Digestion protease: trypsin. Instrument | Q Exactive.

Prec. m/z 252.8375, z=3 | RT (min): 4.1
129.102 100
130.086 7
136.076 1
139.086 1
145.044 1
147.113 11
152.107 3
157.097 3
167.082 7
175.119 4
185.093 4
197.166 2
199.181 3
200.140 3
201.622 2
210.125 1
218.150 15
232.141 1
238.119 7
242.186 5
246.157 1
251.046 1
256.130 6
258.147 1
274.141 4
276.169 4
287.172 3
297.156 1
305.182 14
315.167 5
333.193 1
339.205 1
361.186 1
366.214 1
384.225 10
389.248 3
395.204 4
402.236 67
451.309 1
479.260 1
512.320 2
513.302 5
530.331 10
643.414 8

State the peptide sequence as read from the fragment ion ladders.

Taking the precursor at m/z 252.8375 with its charge of 3+, we get a neutral mass of 755.491 Da.

y series, read from the C-terminus, starting from water plus a proton (19.018):
y1 147.113: +128.095 = K
y2 218.150: +71.037 = A
y3 305.182: +87.032 = S
y4 402.236: +97.054 = P
y5 530.331: +128.095 = K
y6 643.414: +113.083 = L/I
Between the last y ion and the whole peptide (MH+): 113.08 = L/I

The sequence assigned to this spectrum is LLKPSAK, and its computed mass is 755.491 Da. Caveat: nothing in these steps tells L from I.

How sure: 99%
Interpreted peaks: 129.102 y1-H2O; 402.236 y4; 218.150 y2; 305.182 y3; 147.113 y1; 530.331 y5; 384.225 y4-H2O; 643.414 y6; 130.086 y1-NH3; 238.119 int. PSA-H2O; 167.082 int. PS-H2O; 256.130 int. PSA; 513.302 y5-NH3; 242.186 int. LK; 185.093 int. PS; 287.172 y3-H2O; 200.140 y2-H2O; 157.097 int. PS-CO; 199.181 a2; 201.622 y4++; 512.320 y5-H2O